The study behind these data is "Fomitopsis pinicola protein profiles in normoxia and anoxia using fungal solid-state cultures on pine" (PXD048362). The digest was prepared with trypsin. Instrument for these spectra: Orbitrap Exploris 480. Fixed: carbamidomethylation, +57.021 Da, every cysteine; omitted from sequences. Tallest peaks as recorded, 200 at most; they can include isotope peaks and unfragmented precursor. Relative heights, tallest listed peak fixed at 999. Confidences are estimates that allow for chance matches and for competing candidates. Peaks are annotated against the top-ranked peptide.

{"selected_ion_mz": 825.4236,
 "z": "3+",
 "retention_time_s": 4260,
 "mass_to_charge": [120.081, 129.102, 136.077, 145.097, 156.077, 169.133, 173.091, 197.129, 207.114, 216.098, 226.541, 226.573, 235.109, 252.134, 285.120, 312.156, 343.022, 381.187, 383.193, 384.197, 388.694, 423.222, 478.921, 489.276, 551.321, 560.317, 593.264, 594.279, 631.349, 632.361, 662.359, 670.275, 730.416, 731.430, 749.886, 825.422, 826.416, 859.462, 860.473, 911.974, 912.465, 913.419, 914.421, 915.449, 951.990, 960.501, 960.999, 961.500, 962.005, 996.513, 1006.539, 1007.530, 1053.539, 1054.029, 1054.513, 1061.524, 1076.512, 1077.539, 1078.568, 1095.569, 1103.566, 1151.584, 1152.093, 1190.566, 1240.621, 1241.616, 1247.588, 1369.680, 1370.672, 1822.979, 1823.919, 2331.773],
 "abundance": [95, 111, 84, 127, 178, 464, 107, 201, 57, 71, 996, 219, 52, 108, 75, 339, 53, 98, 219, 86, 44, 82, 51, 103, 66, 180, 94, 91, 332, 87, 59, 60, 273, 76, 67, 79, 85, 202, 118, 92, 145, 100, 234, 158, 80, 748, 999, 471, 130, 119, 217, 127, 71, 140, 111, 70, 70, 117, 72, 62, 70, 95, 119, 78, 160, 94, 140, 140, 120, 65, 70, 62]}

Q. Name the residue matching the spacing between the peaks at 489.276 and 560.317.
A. The step is 71.041; alanine (A) has residue mass 71.037 and matches it.

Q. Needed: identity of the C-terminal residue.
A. Arginine, i.e. R.

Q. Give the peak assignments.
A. [(960.999, "y(17)²⁺ isotope"), (960.501, "y(17)²⁺"), (961.500, "y(17)²⁺ 2nd isotope"), (312.156, "int(PVD)"), (631.349, "y(6)"), (730.416, "y(7)"), (383.193, "int(PVDA)"), (1006.539, "y(9)"), (859.462, "y(8)"), (560.317, "y(5)"), (1240.621, "y(11)"), (1369.680, "y(12)"), (962.005, "y(17)²⁺ 3rd isotope"), (145.097, "a(2)"), (1370.672, "y(12) isotope"), (1152.093, "y(21)²⁺ isotope"), (252.134, "b(3)-H2O"), (173.091, "b(2)"), (489.276, "y(4)"), (120.081, "imm. F"), (1151.584, "y(21)²⁺"), (1241.616, "y(11) isotope"), (911.974, "y(16)²⁺"), (384.197, "int(PVDA) isotope"), (136.077, "imm. Y"), (423.222, "int(PPVE)"), (951.990, "y(17)-NH3²⁺"), (825.422, "parent³⁺"), (1053.539, "y(19)²⁺"), (551.321, "int(PPVEK)")]

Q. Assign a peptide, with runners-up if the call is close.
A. ATPVDAPPVEKEYAFEVAASNLR
Chance of being right: 99%
Other contenders: none in contention

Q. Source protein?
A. Uncharacterized protein (FOMPIDRAFT_1022658, S8ECR4, Fomitopsis schrenkii), residues 47 to 69.

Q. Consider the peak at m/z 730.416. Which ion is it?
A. The identity of the m/z 730.416 peak is y(7): the last 7 residues (VAASNLR), charge 1+.